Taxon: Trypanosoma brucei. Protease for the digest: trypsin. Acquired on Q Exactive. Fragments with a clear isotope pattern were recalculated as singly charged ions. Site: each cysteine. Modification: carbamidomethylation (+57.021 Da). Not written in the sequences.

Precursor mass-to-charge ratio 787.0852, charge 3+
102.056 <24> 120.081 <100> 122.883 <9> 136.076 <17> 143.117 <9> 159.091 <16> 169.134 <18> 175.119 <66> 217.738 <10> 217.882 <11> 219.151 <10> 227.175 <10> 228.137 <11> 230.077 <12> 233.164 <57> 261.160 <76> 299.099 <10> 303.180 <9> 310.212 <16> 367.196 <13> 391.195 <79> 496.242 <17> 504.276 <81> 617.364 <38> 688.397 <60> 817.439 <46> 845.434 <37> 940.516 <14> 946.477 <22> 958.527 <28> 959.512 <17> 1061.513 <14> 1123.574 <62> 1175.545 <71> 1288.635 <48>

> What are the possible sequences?
LFAPSISEILLNDEEALLSER (prob. 0.99)

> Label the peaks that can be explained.
102.056	immonium E
120.081	immonium F
175.119	y1
227.175	IL internal
230.077	ND internal
233.164	a2
261.160	b2
391.195	y3
504.276	y4
617.364	y5
688.397	y6
817.439	y7
845.434	b8
940.516	b9-H2O
946.477	y8
958.527	b9
1061.513	y9
1123.574	y20²⁺
1175.545	y10
1288.635	y11

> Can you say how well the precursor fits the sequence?
The m/z should be 787.0846 in theory, so the error is +0.8 ppm.

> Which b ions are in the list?
b2, b8 and b9.

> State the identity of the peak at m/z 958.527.
Ion b9 is the peak at m/z 958.527: the first 9 residues (LFAPSISEI), charge 1+.

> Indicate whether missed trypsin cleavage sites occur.
No missed sites.